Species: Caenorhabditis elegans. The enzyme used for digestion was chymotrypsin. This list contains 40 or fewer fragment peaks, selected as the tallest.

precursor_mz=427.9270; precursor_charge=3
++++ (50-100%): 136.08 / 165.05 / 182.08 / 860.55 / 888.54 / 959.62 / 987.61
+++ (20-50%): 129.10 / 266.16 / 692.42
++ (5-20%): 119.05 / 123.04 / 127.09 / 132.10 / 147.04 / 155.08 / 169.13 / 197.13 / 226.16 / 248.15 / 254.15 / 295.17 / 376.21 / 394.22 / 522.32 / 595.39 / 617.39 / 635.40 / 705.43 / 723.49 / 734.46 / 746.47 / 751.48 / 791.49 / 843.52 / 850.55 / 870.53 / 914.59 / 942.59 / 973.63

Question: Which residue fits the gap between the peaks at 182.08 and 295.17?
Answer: With a residue mass of 113.08, leucine or isoleucine (L/I) matches the gap of 113.09.

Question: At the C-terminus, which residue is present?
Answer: Tyrosine (Y)

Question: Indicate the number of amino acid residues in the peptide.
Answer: Residues: 11.

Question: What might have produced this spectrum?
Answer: HKQKLGPVVIY
Estimated confidence: 0.99
Also possible: none close

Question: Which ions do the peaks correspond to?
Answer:
| m/z | ion |
|---|---|
| 182.08 | y1+ |
| 295.17 | y2+ |
| 266.16 | b2+ |
| 394.22 | b3+ |
| 522.32 | b4+ |
| 635.40 | b5+ |
| 692.42 | b6+ |
| 888.54 | b8+ |
| 987.61 | b9+ |
| 248.15 | b2-H2O+ |
| 376.21 | b3-H2O+ |
| 617.39 | b5-H2O+ |
| 870.53 | b8-H2O+ |
| 860.55 | a8+ |
| 959.62 | a9+ |
| 127.09 | internal GP-CO |
| 155.08 | internal GP |
| 169.13 | internal PV-CO |
| 197.13 | internal PV |
| 254.15 | internal GPV |
| 136.08 | immonium Y |

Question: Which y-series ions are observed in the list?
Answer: y1 and y2.

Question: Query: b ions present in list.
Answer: b2, b3, b4, b5, b6, b8 and b9.

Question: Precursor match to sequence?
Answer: Calc. m/z 427.9274, error -1.0 ppm.